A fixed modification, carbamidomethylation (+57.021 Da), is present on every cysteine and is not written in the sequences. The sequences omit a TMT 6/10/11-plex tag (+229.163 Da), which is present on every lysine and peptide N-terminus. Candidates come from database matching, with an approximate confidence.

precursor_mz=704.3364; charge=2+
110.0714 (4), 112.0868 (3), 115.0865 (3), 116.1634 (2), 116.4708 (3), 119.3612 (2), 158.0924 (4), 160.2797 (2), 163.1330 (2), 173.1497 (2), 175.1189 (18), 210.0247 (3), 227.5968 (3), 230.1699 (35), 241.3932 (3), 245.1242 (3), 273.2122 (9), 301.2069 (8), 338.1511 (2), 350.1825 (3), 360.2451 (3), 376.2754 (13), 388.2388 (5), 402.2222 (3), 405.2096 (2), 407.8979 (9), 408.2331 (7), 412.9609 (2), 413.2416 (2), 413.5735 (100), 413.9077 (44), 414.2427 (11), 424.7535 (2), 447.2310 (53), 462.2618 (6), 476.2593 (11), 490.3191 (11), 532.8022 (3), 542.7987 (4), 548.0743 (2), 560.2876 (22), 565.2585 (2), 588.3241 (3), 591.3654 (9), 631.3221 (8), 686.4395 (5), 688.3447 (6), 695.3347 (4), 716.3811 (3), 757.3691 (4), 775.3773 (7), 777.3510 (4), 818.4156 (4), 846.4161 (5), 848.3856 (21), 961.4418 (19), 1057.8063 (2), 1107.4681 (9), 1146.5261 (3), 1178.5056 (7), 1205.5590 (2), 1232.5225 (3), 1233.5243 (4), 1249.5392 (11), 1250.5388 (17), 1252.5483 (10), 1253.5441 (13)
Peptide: ASGDAGSADGQSR - 99%
Elemental formula: C51[13C]4H91N18[15N]O24
Calculated monoisotopic mass: 1406.6589 Da
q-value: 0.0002
Assigned peaks:
  175.1189 y(1)
  447.2310 y(4)
  777.3510 y(8)
  848.3856 y(9)
  1107.4681 y(12)
  301.2069 b(1)
  388.2388 b(2)
  560.2876 b(4)
  631.3221 b(5)
  688.3447 b(6)
  775.3773 b(7)
  846.4161 b(8)
  961.4418 b(9)
  1146.5261 b(11)
  158.0924 y(1)-17
  245.1242 y(2)-17
  757.3691 b(7)-18
  273.2122 a(1)
  360.2451 a(2)
  818.4156 a(8)
  695.3347 p-18(2+)
  112.0868 imm R-17
  230.1699 whole tag

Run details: The sample derives from Mus musculus. Sample conditions: strain: C57BL/6N; sex: male and female mixed in TMT set. Digestion enzyme: trypsin. The mass spectrometer used was Orbitrap Exploris 240, with HCD as the fragmentation method.